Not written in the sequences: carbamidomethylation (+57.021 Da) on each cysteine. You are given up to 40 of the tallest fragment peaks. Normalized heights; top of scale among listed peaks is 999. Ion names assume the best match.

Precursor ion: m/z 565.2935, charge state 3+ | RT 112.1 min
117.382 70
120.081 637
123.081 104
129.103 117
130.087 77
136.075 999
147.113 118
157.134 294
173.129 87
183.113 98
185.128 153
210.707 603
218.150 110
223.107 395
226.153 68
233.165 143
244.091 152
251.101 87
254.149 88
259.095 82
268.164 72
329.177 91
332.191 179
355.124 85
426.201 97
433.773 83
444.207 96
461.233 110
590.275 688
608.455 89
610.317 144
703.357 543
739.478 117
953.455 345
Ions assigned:
129.103  y1-H2O
130.087  y1-NH3
136.075  imm(Y)
147.113  y1
157.134  a2
185.128  b2
218.150  y2
223.107  SY-CO internal
244.091  EN internal
251.101  SY internal
259.095  EE internal
268.164  b3-H2O
329.177  ATVG internal
332.191  y3
444.207  y4-NH3
461.233  y4
590.275  y5
610.317  b7-H2O
703.357  y6
953.455  y8
Possible identities:
1) IATVGDAISYIEENAK | confident, 99%
Molecular formula: C74H120N18O27 | Calculated mass: 1692.8570 Da | Precursor mass error: +1.0 ppm | Intensity explained: 67% | Backbone bonds with an ion: 8 of 15 | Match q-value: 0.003 | Measured neutral mass: 1692.859 Da | Residues the ladder does not order: I1-A2, T3-I8, S9-Y10

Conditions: Conditions of this sample: organism: human gut metagenome; material: feces. Digested with trypsin. Instrument for these spectra: Q Exactive HF.